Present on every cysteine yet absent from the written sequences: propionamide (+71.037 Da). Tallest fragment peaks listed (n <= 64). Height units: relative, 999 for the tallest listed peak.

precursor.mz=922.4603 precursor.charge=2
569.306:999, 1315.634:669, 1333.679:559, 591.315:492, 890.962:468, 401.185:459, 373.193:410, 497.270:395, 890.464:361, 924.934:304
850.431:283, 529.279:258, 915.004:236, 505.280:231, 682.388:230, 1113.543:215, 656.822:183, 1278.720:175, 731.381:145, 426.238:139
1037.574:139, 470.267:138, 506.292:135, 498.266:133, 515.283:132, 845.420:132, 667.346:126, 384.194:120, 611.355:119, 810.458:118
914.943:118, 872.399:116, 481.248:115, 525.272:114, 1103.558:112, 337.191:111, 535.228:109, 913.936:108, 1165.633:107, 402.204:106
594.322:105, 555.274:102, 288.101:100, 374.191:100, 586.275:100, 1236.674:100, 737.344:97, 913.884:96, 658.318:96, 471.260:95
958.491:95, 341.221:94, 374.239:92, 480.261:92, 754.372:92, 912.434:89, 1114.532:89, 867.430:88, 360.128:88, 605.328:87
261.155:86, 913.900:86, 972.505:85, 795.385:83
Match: [Formyl]-MQLKPMEINPEMLNK (more likely than not)
Observed mass: 1842.906 Da
Fragment assignments: {"y(2) +NK": 261.155, "y(3) +L": 374.239, "y(4) +M": 505.280, "y(6) +PE": 731.381, "y(7) +N": 845.420, "y(11)": 1315.634, "y(11)++": 658.318, "b(2) +[Formyl]-MQ": 288.101, "b(3) +L": 401.185, "b(4) +K": 529.279, "b(9)": 1113.543, "a(3)": 373.193}

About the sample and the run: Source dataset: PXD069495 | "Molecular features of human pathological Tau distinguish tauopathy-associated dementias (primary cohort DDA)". Organism(s): Homo sapiens. Recorded for this sample: material: cerebral cortex; clinical group: chronic traumatic encephalopathy; extract: sarkosyl-insoluble fraction. Proteolytic enzyme: trypsin. Mass spectrometer: timsTOF Pro.